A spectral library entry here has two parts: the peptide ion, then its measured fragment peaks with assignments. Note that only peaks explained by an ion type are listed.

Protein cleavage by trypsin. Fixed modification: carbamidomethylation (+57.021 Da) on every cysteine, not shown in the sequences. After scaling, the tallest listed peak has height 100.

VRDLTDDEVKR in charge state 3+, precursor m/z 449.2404
- 323.679 | 100 = y5++;
- 700.360 | 97 = b6;
- 257.160 | 95 = y4-H2O++;
- 402.282 | 93 = y3;
- 303.213 | 86 = y2;
- 815.387 | 82 = b7;
- 484.287 | 79 = b4;
- 175.119 | 75 = y1;
- 646.354 | 61 = y5;
- 201.644 | 54 = y3++;
- 371.203 | 51 = b3;
- 531.324 | 50 = y4;
- 761.379 | 50 = y6;
- 944.438 | 38 = b8;
- 102.055 | 37 = E immonium;
- 443.238 | 35 = precursor-H2O+++;
- 585.331 | 32 = b5;
- 266.165 | 25 = y4++;
- 239.150 | 23 = b2-NH3;
- 245.075 | 22 = internal DE;
- 381.190 | 20 = y6++;
- 567.324 | 20 = b5-H2O;
- 513.315 | 18 = y4-H2O;
- 293.171 | 18 = b5++;
- 456.293 | 18 = a4;
- 217.082 | 18 = internal TD;
- 120.081 | 15 = b2-NH3++;
- 743.366 | 14 = y6-H2O;
- 408.197 | 13 = b7++;
- 431.716 | 12 = y7++;
- 231.061 | 7 = internal DD;
- 615.310 | 7 = y10-NH3++
Est. probability: 99%

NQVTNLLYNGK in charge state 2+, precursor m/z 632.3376
- 243.108 | 100 = b2;
- 922.498 | 53 = y8;
- 226.082 | 39 = b2-NH3;
- 1021.562 | 37 = y9;
- 481.239 | 36 = y4;
- 129.102 | 29 = y1-H2O;
- 342.177 | 26 = b3;
- 318.177 | 25 = y3;
- 594.323 | 22 = y5;
- 201.123 | 21 = internal VT;
- 136.075 | 19 = Y immonium;
- 821.451 | 17 = y7;
- 147.112 | 16 = y1;
- 204.134 | 16 = y2;
- 707.404 | 11 = y6;
- 216.097 | 10 = internal TN;
- 101.071 | 10 = Q immonium;
- 329.180 | 10 = internal QVT;
- 187.107 | 9 = y2-NH3;
- 130.086 | 8 = y1-NH3;
- 464.211 | 8 = y4-NH3;
- 325.149 | 8 = b3-NH3;
- 566.807 | 7 = y10-NH3++
Est. probability: 99%